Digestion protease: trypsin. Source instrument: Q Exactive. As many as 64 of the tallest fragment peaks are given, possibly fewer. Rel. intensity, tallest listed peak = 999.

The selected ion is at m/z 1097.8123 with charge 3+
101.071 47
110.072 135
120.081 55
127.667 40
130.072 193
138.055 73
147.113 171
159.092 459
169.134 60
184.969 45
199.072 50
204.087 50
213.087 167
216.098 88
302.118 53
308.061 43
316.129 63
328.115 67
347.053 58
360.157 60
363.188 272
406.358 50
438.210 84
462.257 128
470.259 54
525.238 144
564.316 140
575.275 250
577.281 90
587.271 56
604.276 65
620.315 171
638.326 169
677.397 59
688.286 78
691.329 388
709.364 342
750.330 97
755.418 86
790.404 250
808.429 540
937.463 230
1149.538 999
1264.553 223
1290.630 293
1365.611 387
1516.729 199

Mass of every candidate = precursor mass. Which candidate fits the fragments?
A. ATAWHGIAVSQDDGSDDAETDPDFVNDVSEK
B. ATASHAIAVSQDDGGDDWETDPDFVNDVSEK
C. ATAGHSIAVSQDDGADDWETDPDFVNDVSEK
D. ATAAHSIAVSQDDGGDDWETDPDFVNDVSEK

C
The b and y ion matches total 11 for A, 11 for B, 16 for C and 11 for D.

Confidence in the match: 99%
Labelled peaks: 147.113 y1, 363.188 y3, 462.257 y4, 577.281 y5, 691.329 y6, 790.404 y7, 937.463 y8, 1149.538 y10, 575.275 y10^2, 1264.553 y11, 1365.611 y12, 438.210 b5, 525.238 b6, 638.326 b7, 709.364 b8, 808.429 b9, 620.315 b7-H2O, 213.087 int. DP, 216.098 int. SQ, 316.129 int. WE, 328.115 int. DPD, 360.157 int. PDF, 101.071 imm. Q, 110.072 imm. H, 120.081 imm. F, 159.092 imm. W